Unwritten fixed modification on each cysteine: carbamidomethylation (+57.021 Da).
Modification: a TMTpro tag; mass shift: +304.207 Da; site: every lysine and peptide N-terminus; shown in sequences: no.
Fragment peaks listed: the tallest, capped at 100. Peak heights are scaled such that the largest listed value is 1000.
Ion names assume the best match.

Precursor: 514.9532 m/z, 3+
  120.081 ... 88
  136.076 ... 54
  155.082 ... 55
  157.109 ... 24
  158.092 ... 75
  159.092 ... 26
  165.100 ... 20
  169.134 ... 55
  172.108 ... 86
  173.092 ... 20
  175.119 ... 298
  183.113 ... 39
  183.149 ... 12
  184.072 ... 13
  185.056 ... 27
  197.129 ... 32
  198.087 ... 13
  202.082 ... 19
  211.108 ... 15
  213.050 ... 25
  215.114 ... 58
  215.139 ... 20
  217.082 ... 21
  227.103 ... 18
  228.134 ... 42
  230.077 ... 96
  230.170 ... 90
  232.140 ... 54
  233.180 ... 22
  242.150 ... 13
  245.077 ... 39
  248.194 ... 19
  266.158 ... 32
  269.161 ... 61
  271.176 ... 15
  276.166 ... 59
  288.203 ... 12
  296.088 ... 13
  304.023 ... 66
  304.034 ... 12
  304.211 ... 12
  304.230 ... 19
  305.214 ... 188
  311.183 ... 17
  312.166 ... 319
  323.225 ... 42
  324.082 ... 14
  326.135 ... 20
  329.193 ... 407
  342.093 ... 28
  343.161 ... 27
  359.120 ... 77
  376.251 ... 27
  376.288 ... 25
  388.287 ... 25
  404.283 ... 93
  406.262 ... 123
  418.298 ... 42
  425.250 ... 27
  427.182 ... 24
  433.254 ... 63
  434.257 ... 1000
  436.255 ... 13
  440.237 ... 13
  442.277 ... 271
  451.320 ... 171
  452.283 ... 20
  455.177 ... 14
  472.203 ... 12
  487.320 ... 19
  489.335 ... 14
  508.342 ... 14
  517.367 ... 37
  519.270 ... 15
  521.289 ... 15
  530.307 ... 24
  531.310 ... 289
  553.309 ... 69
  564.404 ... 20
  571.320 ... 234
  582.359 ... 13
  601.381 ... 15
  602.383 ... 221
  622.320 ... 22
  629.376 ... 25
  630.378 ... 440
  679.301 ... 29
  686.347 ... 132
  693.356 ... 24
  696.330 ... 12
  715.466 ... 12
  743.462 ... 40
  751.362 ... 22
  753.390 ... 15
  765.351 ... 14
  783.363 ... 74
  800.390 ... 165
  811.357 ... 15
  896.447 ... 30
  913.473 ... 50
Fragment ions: internal PG 155.082 | y1-H2O+ 157.109 | y1-NH3+ 158.092 | y3++ 165.100 | internal PV-CO 169.134 | y1+ 175.119 | internal PV 197.129 | internal ND-CO 202.082 | y2-NH3+ 215.114 | internal DE-CO 217.082 | internal LN 228.134 | internal ND 230.077 | y2+ 232.140 | internal DE 245.077 | tag ion 305.214 | y3-H2O+ 311.183 | y3-NH3+ 312.166 | y3+ 329.193 | internal LND 343.161 | internal NDE 359.120 | a1+ 406.262 | y4-NH3+ 425.250 | b1+ 434.257 | y4+ 442.277 | internal LNDE 472.203 | b2+ 531.310 | y5-H2O+ 553.309 | y5+ 571.320 | a3+ 602.383 | b3+ 630.378 | y6+ 686.347 | a4+ 715.466 | b4+ 743.462 | y7-NH3+ 783.363 | y7+ 800.390 | y8-NH3+ 896.447 | y8+ 913.473
Best hit: EPVLNDELPGR
Posterior probability: 99%
Modifications: only the fixed ones; Error: +0.2 ppm; Intensity explained: 73%; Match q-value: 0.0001; Order not fixed by the main ion series: none

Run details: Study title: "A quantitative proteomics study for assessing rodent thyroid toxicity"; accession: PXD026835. Sampled organism(s): Rattus norvegicus. Experimental condition: strain: Wistar (RjHan:WI), male; material: liver; fraction: 2. Proteolysis: trypsin. These are HCD spectra acquired on Q Exactive HF.